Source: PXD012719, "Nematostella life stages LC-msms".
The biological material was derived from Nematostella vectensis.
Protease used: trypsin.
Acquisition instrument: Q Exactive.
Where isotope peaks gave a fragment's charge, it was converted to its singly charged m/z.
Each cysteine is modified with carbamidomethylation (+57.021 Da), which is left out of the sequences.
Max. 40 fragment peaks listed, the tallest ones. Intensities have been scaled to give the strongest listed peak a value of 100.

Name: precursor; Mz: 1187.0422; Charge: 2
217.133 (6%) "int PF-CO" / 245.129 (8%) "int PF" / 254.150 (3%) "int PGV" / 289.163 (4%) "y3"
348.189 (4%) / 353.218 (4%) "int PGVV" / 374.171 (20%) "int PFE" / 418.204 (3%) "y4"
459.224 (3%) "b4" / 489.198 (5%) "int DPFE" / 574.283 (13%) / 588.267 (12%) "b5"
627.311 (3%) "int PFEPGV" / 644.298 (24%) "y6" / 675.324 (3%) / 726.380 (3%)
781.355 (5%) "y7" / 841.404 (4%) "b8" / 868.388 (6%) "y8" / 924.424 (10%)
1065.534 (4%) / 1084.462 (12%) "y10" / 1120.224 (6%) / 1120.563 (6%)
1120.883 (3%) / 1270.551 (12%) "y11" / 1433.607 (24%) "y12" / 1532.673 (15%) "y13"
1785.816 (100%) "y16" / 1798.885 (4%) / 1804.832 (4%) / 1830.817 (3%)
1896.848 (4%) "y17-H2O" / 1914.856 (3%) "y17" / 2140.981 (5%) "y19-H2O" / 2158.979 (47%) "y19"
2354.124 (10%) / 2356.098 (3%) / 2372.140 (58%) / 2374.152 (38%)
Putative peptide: VDPFEPGVVYWSESHPEEGGR (99%)
Mass error: -0.5 ppm; Explained intensity: 66%; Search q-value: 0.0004; Source protein: Peptidase S9 prolyl oligopeptidase catalytic domain-containing protein (NEMVEDRAFT_v1g163628, A7RWV1); Location: 35-55; Taxon: Nematostella vectensis; Measured neutral mass: 2372.070 Da